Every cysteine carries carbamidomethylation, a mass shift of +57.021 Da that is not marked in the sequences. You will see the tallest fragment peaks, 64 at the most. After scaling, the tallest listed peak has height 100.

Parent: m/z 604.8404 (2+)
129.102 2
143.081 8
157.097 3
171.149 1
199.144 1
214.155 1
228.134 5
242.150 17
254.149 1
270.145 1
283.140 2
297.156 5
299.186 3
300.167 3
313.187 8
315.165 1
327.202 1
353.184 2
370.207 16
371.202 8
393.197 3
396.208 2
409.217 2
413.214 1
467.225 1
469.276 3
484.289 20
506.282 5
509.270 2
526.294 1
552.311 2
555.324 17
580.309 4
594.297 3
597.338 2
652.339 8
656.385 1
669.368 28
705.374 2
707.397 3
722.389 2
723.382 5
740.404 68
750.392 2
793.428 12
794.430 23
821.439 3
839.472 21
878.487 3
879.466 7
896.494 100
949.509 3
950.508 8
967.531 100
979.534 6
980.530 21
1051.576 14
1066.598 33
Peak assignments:
- y6, 669.37
- y7 +A, 740.40
- y8 +V, 839.47
- y9 +Q, 967.53
- b3 +IAG, 242.15
- b4 +Q, 370.21
- b5 +V, 469.28
- y6-NH3, 652.34
- y7-NH3, 723.38
- y9-NH3, 950.51
- b4-NH3, 353.18
- a3, 214.16
- int. AA, 143.08
- int. QV, 228.13
- int. VAAA, 313.19
- int. AN[Deamidated]K, 315.17
First choice: IAGQVAAAN[Deamidated]KKH
How sure: 40%

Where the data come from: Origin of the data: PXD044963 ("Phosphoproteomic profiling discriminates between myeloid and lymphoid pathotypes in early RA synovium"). Species sampled: Homo sapiens. The sample: material: synovial tissue biopsy; clinical group: rheumatoid arthritis, myeloid pathotype; treatment: none (treatment-naive); extract: total proteome. The peptides result from digestion with trypsin. Instrument = Q Exactive.